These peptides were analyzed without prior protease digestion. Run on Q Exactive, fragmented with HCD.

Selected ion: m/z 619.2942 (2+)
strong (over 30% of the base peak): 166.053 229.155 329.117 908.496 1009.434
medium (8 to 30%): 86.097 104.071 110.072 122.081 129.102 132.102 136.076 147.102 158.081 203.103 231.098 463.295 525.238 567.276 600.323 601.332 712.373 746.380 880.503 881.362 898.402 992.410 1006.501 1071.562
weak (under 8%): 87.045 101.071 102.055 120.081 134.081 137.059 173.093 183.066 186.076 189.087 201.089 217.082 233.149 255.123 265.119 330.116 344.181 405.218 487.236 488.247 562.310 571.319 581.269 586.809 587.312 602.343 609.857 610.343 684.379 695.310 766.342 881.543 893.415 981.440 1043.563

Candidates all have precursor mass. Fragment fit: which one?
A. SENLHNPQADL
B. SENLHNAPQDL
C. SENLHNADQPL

Option C, SENLHNADQPL.

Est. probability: 99%
Assignments: 86.097 [imm. L/I]; 101.071 [imm. Q]; 102.055 [imm. E]; 110.072 [imm. H]; 132.102 [y1]; 189.087 [a2]; 217.082 [b2]; 229.155 [y2]; 581.269 [b5]; 695.310 [b6]; 766.342 [b7]; 981.440 [a9]; 992.410 [b9-NH3]; 1009.434 [b9]